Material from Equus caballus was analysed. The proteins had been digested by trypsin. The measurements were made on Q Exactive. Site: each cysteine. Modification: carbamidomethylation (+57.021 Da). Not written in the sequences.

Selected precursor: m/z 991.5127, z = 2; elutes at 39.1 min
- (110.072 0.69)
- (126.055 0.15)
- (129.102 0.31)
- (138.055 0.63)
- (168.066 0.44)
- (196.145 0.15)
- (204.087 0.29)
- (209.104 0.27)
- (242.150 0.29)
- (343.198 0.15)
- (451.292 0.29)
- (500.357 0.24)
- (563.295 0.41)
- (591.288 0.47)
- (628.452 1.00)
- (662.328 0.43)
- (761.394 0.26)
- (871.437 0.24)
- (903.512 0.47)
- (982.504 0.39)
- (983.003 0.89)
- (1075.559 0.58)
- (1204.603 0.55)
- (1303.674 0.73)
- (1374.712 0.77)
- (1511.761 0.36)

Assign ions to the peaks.
628.452 [y5] | 903.512 [y7 +CD] | 1075.559 [y9 +GD] | 1204.603 [y10 +E] | 1303.674 [y11 +V] | 1374.712 [y12 +A] | 1511.761 [y13 +H] | 242.150 [b2 +QL] | 343.198 [b3 +T] | 129.102 [y1-H2O] | 591.288 [b5-NH3] | 662.328 [b6-NH3] | 761.394 [b7-NH3] | 982.504 [prec-H2O++] | 983.003 [prec-NH3++] | 209.104 [int(HA)] | 110.072 [imm. H]

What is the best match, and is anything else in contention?
QLTQHAVEGDCDVRLLK - 99%

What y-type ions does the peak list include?
y5, y7, y9, y10, y11, y12 and y13.